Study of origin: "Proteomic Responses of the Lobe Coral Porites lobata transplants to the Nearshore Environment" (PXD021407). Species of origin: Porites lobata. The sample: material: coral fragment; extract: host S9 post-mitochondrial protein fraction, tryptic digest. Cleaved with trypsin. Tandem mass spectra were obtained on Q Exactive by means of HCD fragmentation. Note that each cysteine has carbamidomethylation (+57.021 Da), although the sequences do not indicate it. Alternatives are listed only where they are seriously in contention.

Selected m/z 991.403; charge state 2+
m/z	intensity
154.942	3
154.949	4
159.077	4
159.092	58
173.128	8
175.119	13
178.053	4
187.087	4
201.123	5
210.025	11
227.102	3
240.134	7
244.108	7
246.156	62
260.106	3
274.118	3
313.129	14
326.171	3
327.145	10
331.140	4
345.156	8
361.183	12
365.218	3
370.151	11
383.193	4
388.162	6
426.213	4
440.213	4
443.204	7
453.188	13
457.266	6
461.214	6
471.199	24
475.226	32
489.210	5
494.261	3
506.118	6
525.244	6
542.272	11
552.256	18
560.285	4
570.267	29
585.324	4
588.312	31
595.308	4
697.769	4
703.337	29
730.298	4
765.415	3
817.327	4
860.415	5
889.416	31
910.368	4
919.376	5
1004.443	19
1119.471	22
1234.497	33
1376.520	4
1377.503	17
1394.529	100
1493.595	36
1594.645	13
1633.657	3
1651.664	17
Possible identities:
#1 GSWGTVCDDDWDINDAR, 99%
PTMs: only the fixed ones
Calculated monoisotopic mass: 1980.7908 Da
Bonds covered: 15 of 16
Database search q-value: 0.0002
Residues whose order the peaks leave open: G1-S2
Assigned peaks: [(1394.53, "y11"), (246.16, "y2"), (159.09, "Imm-W"), (1493.60, "y12"), (1234.50, "y10"), (475.23, "y4"), (588.31, "y5"), (889.42, "y7"), (570.27, "b6-18"), (703.34, "y6"), (471.20, "b5-18"), (1119.47, "y9"), (1004.44, "y8"), (1377.50, "y11-17"), (1651.66, "y14"), (313.13, "b3-18"), (1594.65, "y13"), (175.12, "y1"), (361.18, "y3"), (370.15, "b4-18"), (327.15, "internal WGT-18"), (345.16, "internal WGT"), (173.13, "internal TV-28"), (244.11, "internal WG"), (506.12, "internal CDDD"), (461.21, "a5"), (388.16, "b4"), (919.38, "y15^2"), (201.12, "internal TV"), (489.21, "b5"), (331.14, "b3"), (1376.52, "y11-18"), (910.37, "y15-18^2"), (730.30, "b7-18"), (159.08, "internal GT"), (817.33, "y14-18^2"), (697.77, "y11^2"), (1633.66, "y14-18"), (260.11, "internal VC"), (274.12, "internal SW")]